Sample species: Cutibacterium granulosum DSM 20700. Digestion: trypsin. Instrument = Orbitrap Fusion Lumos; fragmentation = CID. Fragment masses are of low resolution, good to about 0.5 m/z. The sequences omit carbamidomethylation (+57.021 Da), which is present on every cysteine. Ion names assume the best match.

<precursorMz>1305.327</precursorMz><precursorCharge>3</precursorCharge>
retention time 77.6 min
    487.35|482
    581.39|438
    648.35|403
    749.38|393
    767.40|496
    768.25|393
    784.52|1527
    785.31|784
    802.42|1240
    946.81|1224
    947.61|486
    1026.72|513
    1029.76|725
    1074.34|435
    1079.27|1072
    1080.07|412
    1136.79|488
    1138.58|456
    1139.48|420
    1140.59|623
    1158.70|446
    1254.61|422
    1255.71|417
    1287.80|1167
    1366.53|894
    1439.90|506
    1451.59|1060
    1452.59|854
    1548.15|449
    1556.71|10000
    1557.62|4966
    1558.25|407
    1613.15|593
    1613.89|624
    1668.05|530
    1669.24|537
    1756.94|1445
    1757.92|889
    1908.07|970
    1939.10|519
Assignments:
mz,ion
487.35,y5
1029.76,y19^2
1136.79,y21^2 +LT
1366.53,y25^2
1451.59,y27^2 +GI
1556.71,y29^2 +PI
1613.15,y30^2 +I
802.42,b7
784.52,b7-H2O
Leading candidate: GSETWQIPIGIN(+0.98)ETDLTPYTLEAFTGEHVLISGPAR
Conf.: 65%
Also possible: GSETWQIPIGINETDLTPYTLEAFTGEHVLISGPAR picked at isotope +1 (confidence 5%); anything else (confidence 30%)
Neutral mass: 3912.959 Da